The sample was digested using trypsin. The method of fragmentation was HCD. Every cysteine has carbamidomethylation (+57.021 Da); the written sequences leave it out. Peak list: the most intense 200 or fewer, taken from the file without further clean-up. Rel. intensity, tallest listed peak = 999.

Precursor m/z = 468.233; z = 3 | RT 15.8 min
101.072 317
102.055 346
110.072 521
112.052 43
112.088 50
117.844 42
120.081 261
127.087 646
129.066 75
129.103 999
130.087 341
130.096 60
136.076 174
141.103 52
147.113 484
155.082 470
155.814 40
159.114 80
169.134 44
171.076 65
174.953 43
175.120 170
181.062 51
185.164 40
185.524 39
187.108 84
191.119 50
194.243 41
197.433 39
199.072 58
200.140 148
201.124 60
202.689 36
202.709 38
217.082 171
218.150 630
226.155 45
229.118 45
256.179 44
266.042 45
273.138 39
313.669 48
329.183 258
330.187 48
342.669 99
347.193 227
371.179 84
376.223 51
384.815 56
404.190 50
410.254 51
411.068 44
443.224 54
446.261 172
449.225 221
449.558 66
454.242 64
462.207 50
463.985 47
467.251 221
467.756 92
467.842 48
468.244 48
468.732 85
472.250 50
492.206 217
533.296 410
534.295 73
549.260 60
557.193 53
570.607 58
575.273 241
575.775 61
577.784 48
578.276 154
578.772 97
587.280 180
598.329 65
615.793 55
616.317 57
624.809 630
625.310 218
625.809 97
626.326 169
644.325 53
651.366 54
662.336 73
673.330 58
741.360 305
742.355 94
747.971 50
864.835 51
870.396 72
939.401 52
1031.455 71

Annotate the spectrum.
147.113 is y1+, 218.150 is y2+, 347.193 is y3+, 446.261 is y4+, 533.296 is y5+, 662.336 is y6+, 575.273 is y10++, 624.809 is y11++, 673.330 is y12++, 449.225 is y12+++, 155.082 is b2+, 410.254 is b4+, 626.326 is b6+, 313.669 is b6++, 741.360 is b7+, 371.179 is b7++, 870.396 is b8+, 129.103 is y1-H2O+, 130.087 is y1-NH3+, 200.140 is y2-H2O+, 201.124 is y2-NH3+, 329.183 is y3-H2O+, 644.325 is y6-H2O+, 127.087 is a2+, 226.155 is a3+, 598.329 is a6+, 159.114 is internal SV-CO, 187.108 is internal SV, 199.072 is internal SE-H2O, 217.082 is internal SE, 229.118 is internal VE, 256.179 is internal VR, 472.250 is internal VRSE, 102.055 is immonium E, 112.088 is immonium R-NH3, 330.187 is y3-H2O+ M+1, 449.558 is y12+++ M+1, 534.295 is y5+ M+1, 575.775 is y10++ M+1, 625.310 is y11++ M+1, 625.809 is y11++ M+2

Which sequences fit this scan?
GPVRSEDESVEAK 99%